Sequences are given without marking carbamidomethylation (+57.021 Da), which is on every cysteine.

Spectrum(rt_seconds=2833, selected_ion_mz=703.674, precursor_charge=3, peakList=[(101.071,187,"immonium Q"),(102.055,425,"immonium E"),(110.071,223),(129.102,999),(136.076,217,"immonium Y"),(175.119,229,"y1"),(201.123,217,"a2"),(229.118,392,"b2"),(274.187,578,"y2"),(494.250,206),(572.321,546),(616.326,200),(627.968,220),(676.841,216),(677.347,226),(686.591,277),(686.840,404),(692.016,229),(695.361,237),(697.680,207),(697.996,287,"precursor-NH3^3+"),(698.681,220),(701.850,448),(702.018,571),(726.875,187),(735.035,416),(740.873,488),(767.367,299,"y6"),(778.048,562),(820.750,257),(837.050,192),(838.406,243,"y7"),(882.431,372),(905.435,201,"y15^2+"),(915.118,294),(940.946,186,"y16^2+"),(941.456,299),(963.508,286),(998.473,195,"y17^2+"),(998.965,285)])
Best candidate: IDANEEKN[Deamidated]KDLASQYDVR (low, 45%); else IDAN[Deamidated]EEKNKDLASQYDVR (low, 40%)
Measured neutral mass: 2108.000 Da

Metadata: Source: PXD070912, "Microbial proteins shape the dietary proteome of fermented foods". Sample conditions: material: tempeh; extract: SDS lysate, S-Trap tryptic peptides. The digest was prepared with trypsin. The mass spectrometer used was Orbitrap Exploris 480, with HCD as the fragmentation method.